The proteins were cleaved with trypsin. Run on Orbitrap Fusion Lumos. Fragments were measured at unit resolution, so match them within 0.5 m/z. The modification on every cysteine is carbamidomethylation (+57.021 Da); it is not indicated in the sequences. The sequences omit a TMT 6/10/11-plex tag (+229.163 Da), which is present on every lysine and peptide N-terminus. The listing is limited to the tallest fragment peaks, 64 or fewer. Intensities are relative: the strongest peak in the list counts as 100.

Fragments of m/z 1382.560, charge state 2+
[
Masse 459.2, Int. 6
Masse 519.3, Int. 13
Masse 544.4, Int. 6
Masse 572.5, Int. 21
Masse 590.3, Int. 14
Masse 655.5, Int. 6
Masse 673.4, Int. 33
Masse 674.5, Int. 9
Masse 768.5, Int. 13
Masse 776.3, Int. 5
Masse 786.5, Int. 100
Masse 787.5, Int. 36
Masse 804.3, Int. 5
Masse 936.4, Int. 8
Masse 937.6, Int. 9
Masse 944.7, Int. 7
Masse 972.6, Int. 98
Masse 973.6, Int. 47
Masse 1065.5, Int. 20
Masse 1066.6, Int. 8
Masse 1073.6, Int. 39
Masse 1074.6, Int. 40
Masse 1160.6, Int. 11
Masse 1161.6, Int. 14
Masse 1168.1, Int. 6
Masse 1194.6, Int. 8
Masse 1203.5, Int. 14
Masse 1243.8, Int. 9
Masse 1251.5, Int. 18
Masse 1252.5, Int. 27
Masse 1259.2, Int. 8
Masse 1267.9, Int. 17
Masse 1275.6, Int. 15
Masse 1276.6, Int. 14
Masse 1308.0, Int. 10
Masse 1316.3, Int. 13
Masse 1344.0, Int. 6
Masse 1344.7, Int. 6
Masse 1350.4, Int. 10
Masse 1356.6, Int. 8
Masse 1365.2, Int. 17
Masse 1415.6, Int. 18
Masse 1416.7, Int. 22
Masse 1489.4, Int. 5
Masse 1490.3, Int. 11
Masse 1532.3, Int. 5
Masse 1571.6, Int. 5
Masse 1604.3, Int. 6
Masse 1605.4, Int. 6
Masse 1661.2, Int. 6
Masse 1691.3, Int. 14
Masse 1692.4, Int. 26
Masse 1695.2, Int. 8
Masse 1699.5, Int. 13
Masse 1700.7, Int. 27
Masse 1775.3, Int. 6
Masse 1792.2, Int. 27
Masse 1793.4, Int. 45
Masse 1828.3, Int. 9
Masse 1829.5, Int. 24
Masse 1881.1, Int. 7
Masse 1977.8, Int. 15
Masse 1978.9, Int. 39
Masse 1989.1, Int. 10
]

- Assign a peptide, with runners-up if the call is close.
  * DNLTLWTSDS(ph)AGEECDAAEGAEN [98%]

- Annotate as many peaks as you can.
  b2 (459.2), y5 (519.3), a3 (544.4), y6 (590.3), b4-H2O (655.5), b4 (673.4), b4 13C (674.5), b5-H2O (768.5), y8 (776.3), b5 (786.5), b5 13C (787.5), y9 (936.4), a6 (944.7), b6 (972.6), b6 13C (973.6), y10 (1065.5), y10 13C (1066.6), b7 (1073.6), b18-H3PO4++ (1074.6), b8 (1160.6), y11 (1194.6), y12 (1251.5), b9 (1275.6), b9 13C (1276.6), b10-H3PO4 (1344.7), b11-H3PO4 (1415.6), y14 (1489.4), y18 (1978.9)

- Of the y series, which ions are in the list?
  y5, y6, y8, y9, y10, y11, y12, y14 and y18.

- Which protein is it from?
  14-3-3 protein theta (YWHAQ, P27348), residues 223 to 245.

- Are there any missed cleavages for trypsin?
  None were missed.